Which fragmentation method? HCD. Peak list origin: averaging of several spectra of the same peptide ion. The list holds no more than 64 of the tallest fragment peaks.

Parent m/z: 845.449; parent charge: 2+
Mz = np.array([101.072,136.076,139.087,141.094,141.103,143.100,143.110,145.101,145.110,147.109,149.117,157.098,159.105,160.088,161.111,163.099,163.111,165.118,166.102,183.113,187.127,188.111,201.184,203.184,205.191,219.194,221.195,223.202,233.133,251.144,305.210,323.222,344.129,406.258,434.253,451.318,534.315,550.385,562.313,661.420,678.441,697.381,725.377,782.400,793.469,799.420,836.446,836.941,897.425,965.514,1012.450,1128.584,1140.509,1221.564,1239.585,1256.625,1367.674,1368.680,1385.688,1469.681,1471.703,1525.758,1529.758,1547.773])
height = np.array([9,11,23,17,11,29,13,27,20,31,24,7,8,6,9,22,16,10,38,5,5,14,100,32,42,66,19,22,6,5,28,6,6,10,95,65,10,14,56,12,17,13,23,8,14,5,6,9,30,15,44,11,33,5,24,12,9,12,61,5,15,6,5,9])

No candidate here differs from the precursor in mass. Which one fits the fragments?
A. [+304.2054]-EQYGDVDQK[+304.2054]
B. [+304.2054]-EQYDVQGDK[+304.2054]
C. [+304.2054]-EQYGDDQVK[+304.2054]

C, peptide [+304.2054]-EQYGDDQVK[+304.2054].

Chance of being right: 99%
Marked peaks: y1 (451.318), y2 (550.385), y3 (678.441), y4 (793.469), y6 (965.514), y7 (1128.584), y8 (1256.625), b1 (434.253), b2 (562.313), b3 (725.377), b4 (782.400), b5 (897.425), b6 (1012.450), b7 (1140.509), b8 (1239.585), y3-NH3 (661.420), b8-H2O (1221.564), a1 (406.258), a2 (534.315), a3 (697.381), prec-H2O^2+ (836.446), prec-NH3^2+ (836.941), Q immonium (101.072), Y immonium (136.076), cleaved tag (305.210)